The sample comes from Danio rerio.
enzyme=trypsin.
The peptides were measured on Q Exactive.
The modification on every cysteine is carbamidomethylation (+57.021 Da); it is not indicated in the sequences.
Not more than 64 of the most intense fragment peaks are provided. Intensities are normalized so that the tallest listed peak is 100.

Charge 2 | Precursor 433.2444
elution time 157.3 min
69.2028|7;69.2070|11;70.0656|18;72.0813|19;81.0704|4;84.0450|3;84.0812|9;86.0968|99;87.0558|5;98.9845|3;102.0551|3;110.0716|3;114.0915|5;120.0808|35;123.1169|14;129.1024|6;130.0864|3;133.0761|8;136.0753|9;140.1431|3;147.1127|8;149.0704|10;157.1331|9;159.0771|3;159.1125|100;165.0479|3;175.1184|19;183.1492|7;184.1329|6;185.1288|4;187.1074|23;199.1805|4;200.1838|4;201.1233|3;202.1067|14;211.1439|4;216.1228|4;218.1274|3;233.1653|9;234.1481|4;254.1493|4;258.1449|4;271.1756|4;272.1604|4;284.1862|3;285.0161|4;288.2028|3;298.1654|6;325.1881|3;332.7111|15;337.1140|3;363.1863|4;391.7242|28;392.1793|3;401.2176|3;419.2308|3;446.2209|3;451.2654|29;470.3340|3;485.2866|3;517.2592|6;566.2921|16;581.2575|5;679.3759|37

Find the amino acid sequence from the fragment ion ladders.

The neutral mass calculated from the precursor m/z 433.2444 and charge 2+ is 864.474 Da.

Reading the y ions from the C-terminus, with water plus a proton (19.018) as the start:
y1 175.1184: +156.1006 = R
y2 288.2028: +113.0844 = L/I
y3 451.2654: +163.0626 = Y
y4 566.2921: +115.0267 = D
y5 679.3759: +113.0838 = L/I
From the final y ion to the full peptide (MH+): 186.11 = a gap that fits S + V (order open)

What the steps support is [186.11 Da]LDYLR; they leave the rest open. Any L could be I.

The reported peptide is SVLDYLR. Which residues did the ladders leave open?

186.11: SV, 186.100 by calculation
Peptide mass: 864.471 Da (calculated).

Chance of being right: 0.99
Peak annotations:
mz,ion
72.0813,imm(V)
86.0968,imm(L/I)
136.0753,imm(Y)
159.1125,a_2+
175.1184,y_1+
187.1074,b_2+
271.1756,y_2-NH3+
288.2028,y_2+
392.1793,internal-LDY
451.2654,y_3+
566.2921,y_4+
679.3759,y_5+